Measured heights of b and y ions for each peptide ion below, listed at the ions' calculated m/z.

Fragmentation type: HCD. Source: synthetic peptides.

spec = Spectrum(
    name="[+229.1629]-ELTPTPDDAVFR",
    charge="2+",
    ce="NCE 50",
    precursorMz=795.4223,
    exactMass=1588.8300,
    peak_list={175.119: (510, "y1"), 322.187: (100, "y2"), 359.213: (1000, "b1"), 421.256: (30, "y3"), 472.297: (350, "b2"), 492.293: (300, "y4"), 573.345: (280, "b3"), 607.320: (100, "y5"), 670.397: (10, "b4"), 722.347: (20, "y6"), 771.445: (40, "b5"), 819.400: (20, "y7")}
)

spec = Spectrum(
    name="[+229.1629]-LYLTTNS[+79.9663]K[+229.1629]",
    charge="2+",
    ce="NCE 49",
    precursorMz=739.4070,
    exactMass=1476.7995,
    peak_list={343.254: (1000, "b1"), 376.276: (270, "y1"), 506.318: (550, "b2"), 619.402: (150, "b3"), 720.449: (50, "b4"), 821.497: (30, "b5")}
)

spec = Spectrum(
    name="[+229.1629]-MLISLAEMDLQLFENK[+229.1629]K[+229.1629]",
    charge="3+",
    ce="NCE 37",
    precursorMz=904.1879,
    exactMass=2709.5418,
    peak_list={361.211: (893, "b1"), 376.276: (750, "y1"), 424.292: (464, "y3++"), 474.295: (786, "b2"), 488.813: (250, "y4++"), 562.347: (357, "y5++"), 587.379: (857, "b3"), 618.889: (393, "y6++"), 674.411: (964, "b4"), 682.919: (250, "y7++"), 739.461: (500, "y8++"), 787.495: (500, "b5"), 847.577: (393, "y3"), 858.532: (821, "b6"), 862.495: (286, "y10++"), 927.016: (214, "y11++"), 976.619: (571, "y4"), 987.575: (679, "b7"), 1062.592: (357, "y14++"), 1123.688: (1000, "y5"), 1236.772: (536, "y6"), 1346.726: (250, "b10"), 1364.830: (322, "y7")}
)

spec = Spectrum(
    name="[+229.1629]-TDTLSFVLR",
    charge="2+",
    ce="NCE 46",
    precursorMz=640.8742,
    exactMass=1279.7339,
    peak_list={175.119: (1000, "y1"), 288.203: (120, "y2"), 331.218: (100, "b1"), 387.271: (60, "y3"), 446.245: (590, "b2"), 534.340: (40, "y4"), 547.292: (580, "b3"), 621.372: (90, "y5"), 660.377: (380, "b4"), 734.456: (40, "y6"), 747.409: (630, "b5"), 835.504: (270, "y7"), 894.477: (90, "b6"), 950.531: (60, "y8")}
)

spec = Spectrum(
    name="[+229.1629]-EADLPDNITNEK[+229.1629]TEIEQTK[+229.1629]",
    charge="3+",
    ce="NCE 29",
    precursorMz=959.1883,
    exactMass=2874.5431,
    peak_list={359.213: (200, "b1"), 376.276: (400, "y1"), 545.277: (1000, "b3"), 658.361: (400, "b4"), 870.441: (200, "b6"), 950.507: (600, "b13++"), 1003.562: (400, "y13++"), 1109.602: (400, "y15++"), 1166.144: (400, "y16++")}
)

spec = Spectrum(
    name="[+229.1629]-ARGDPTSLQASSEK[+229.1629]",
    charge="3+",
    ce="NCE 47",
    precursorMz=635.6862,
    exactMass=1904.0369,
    peak_list={229.158: (50, "b2++"), 257.669: (40, "b3++"), 301.207: (40, "b1"), 315.182: (1000, "b4++"), 363.708: (20, "b5++"), 376.276: (260, "y1"), 414.232: (60, "b6++"), 439.743: (20, "y6++"), 457.308: (50, "b2"), 457.748: (130, "b7++"), 505.318: (110, "y2"), 578.320: (50, "b9++"), 592.350: (130, "y3"), 629.357: (330, "b4"), 679.382: (150, "y4"), 750.419: (110, "y5"), 827.457: (10, "b6"), 878.478: (20, "y6"), 914.489: (40, "b7"), 1027.573: (20, "b8")}
)

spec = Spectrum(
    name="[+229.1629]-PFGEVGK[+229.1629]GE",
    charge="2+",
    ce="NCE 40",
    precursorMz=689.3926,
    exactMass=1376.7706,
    peak_list={148.060: (230, "y1"), 474.291: (360, "b2"), 531.313: (290, "b3"), 562.340: (200, "y3"), 587.355: (160, "b7++"), 615.866: (80, "b8++"), 619.361: (810, "y4"), 660.355: (1000, "b4"), 718.430: (560, "y5"), 759.424: (390, "b5"), 816.445: (180, "b6"), 847.472: (190, "y6"), 904.494: (410, "y7"), 1051.562: (210, "y8")}
)

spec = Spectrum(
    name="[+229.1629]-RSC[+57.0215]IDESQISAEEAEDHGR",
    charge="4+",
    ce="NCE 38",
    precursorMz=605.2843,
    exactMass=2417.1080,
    peak_list={175.119: (90, "y1"), 185.103: (30, "y3++"), 232.140: (70, "y2"), 342.657: (30, "y6++"), 369.199: (400, "y3"), 431.226: (230, "b5++"), 471.699: (30, "y8++"), 484.226: (100, "y4"), 495.747: (190, "b6++"), 539.263: (300, "b7++"), 603.293: (1000, "b8++"), 613.269: (150, "y5"), 659.835: (220, "b9++"), 684.306: (210, "y6"), 703.351: (190, "b10++"), 738.869: (100, "b11++"), 803.391: (90, "b12++"), 813.349: (140, "y7"), 942.391: (100, "y8"), 1013.428: (70, "y9"), 1100.460: (60, "y10")}
)

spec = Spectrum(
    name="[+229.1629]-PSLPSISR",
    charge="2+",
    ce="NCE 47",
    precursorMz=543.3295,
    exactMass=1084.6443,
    peak_list={175.119: (1000, "y1"), 262.151: (200, "y2"), 280.164: (450, "y5++"), 327.223: (60, "b1"), 375.235: (80, "y3"), 414.255: (810, "b2"), 462.267: (50, "y4"), 527.339: (830, "b3"), 559.320: (360, "y5"), 624.392: (60, "b4"), 672.404: (70, "y6"), 711.424: (310, "b5"), 759.436: (70, "y7"), 824.508: (10, "b6")}
)

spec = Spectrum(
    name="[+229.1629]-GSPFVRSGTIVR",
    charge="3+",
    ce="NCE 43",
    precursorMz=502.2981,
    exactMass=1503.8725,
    peak_list={175.119: (1000, "y1"), 274.187: (90, "y2"), 287.192: (100, "b1"), 374.224: (950, "b2"), 387.271: (70, "y3"), 394.741: (20, "y7++"), 437.261: (80, "b6++"), 444.275: (30, "y8++"), 471.276: (40, "b3"), 488.319: (50, "y4"), 509.288: (70, "b8++"), 517.809: (20, "y9++"), 545.341: (190, "y5"), 559.811: (390, "b9++"), 566.335: (90, "y10++"), 609.851: (30, "y11++"), 616.353: (160, "b10++"), 618.345: (530, "b4"), 632.373: (400, "y6"), 665.888: (70, "b11++"), 717.413: (90, "b5"), 1017.568: (80, "b8"), 1118.616: (20, "b9")}
)

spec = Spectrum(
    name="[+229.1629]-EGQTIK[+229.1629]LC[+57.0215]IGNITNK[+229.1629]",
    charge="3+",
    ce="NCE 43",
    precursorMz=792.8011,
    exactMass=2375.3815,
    peak_list={359.213: (930, "b1"), 376.276: (1000, "y1"), 416.234: (490, "b2"), 490.319: (620, "y2"), 544.293: (720, "b3"), 558.345: (700, "b6++"), 591.366: (690, "y3"), 614.887: (190, "b7++"), 645.341: (840, "b4"), 694.902: (320, "b8++"), 704.450: (160, "y4"), 751.444: (60, "b9++"), 758.425: (480, "b5"), 779.955: (90, "b10++"), 809.989: (20, "y10++"), 818.493: (100, "y5"), 836.976: (230, "b11++"), 875.515: (260, "y6"), 988.599: (70, "y7"), 1001.064: (30, "b14++"), 1115.682: (90, "b6"), 1148.630: (90, "y8"), 1228.767: (30, "b7"), 1261.714: (40, "y9")}
)